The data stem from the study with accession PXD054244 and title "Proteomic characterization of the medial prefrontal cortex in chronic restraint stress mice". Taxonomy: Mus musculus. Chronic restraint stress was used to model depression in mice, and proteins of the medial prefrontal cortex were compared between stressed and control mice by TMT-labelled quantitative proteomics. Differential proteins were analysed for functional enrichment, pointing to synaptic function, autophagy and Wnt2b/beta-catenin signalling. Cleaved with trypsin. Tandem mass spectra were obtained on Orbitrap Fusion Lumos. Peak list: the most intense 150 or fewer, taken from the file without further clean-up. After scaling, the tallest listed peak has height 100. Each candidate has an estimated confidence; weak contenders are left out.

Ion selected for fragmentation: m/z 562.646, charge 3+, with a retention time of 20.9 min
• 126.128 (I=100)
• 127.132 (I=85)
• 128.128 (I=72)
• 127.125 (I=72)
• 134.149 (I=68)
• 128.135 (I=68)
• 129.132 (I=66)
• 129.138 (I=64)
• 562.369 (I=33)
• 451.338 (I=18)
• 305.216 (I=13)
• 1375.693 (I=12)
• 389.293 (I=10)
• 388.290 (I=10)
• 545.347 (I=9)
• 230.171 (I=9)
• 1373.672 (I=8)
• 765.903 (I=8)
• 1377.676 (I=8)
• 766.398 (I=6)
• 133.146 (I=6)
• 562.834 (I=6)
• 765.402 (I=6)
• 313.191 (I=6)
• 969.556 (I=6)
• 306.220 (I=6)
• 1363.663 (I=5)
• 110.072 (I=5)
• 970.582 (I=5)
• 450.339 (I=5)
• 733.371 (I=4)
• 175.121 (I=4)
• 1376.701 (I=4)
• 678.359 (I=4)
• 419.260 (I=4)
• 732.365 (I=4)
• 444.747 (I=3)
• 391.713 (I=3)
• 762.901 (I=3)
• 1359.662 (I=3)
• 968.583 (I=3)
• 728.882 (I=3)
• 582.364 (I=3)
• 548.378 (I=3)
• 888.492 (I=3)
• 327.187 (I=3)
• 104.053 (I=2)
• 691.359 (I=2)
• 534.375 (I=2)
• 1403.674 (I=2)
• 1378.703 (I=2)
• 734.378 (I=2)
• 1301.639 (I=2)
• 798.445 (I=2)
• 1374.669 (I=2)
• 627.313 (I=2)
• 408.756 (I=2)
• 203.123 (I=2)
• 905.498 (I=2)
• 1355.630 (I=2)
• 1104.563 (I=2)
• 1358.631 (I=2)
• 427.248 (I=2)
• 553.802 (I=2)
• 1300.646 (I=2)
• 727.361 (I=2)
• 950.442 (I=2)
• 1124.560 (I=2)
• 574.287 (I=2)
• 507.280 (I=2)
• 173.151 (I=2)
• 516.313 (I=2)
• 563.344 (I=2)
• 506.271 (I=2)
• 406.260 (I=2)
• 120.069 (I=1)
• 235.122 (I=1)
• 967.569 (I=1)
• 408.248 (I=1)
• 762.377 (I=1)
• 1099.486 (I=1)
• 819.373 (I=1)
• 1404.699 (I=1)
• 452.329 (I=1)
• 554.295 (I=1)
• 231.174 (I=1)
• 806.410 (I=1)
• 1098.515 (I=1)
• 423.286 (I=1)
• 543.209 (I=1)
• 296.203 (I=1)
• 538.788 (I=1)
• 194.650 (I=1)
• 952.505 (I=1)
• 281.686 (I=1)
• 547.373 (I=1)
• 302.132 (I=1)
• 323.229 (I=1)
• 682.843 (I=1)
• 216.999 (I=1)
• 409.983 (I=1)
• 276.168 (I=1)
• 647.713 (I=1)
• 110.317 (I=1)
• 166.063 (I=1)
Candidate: (tmtpro)-TRPNDSEMK(tmtpro) - high
Chemical formula: C58[13C]14H122N16[15N]4O23S | Theoretical neutral mass: 1684.9063 Da | Backbone bonds with an ion: 4 of 8 | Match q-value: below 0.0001
Identified fragments:
| m/z | ion |
|---|---|
| 104.05 | imm. M |
| 126.13 | reporter ion |
| 127.13 | reporter ion |
| 127.13 | reporter ion |
| 128.13 | reporter ion |
| 128.14 | reporter ion |
| 129.13 | reporter ion |
| 129.14 | reporter ion |
| 133.15 | reporter ion |
| 134.15 | reporter ion |
| 281.69 | b2++ |
| 305.22 | tag ion |
| 306.22 | tag ion 13C |
| 406.26 | b1 |
| 444.75 | b5++ |
| 534.38 | a2 |
| 545.35 | b2-NH3 |
| 582.36 | y2 |
| 798.45 | y4 |
| 888.49 | b5 |
| 1104.56 | b7 |
| 1124.56 | y7 |